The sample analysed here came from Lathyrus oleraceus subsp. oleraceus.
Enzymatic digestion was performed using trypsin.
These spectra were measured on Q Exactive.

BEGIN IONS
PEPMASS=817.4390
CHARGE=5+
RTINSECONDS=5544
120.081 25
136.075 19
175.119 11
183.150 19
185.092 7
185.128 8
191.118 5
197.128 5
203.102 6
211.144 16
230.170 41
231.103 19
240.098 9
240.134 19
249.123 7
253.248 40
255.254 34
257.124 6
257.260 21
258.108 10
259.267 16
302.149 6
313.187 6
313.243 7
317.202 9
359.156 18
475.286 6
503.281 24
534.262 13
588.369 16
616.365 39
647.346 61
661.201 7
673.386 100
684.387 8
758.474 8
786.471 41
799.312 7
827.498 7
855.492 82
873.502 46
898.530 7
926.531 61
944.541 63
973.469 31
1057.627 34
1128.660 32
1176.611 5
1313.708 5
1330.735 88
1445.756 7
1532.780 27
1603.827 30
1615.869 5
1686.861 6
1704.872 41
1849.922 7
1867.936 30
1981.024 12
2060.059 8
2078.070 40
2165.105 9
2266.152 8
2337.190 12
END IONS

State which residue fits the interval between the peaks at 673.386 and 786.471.
Difference 113.085, in line with leucine or isoleucine (L/I) (residue mass 113.084).

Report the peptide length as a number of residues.
It contains 34 residues.

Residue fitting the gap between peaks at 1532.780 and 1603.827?
Gap of 71.047 observed, consistent with residue mass 71.037 for alanine (A).

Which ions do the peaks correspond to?
120.081  F immonium
136.075  Y immonium
175.119  y1
183.150  int PL-CO
185.092  int SP
185.128  int AL
211.144  int PL
230.170  cleaved tag
240.098  int EQ-H2O
249.123  int FT
258.108  int EQ
313.187  int QIA
317.202  b1
359.156  int TEQ
475.286  a2
503.281  b2
534.262  y5
588.369  a3
616.365  b3
647.346  y6
673.386  b4
684.387  int DK[+229.1629]PN
758.474  a5
786.471  b5
855.492  b6-H2O
873.502  b6
926.531  b7-H2O
944.541  b7
973.469  y9
1057.627  b8
1128.660  b9
1313.708  y10-NH3
1330.735  y10
1445.756  y11
1532.780  y12
1603.827  y13
1615.869  b13-H2O
1686.861  y14-H2O
1704.872  y14
1849.922  y15-H2O
1867.936  y15
1981.024  y16
2060.059  y17-H2O
2078.070  y17
2165.105  y18
2266.152  y19
2337.190  y20

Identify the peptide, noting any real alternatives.
[+229.1629]-SWLGISALAFTEQIATSPLYTASDK[+229.1629]PNDIGNSTR
Probability: 0.99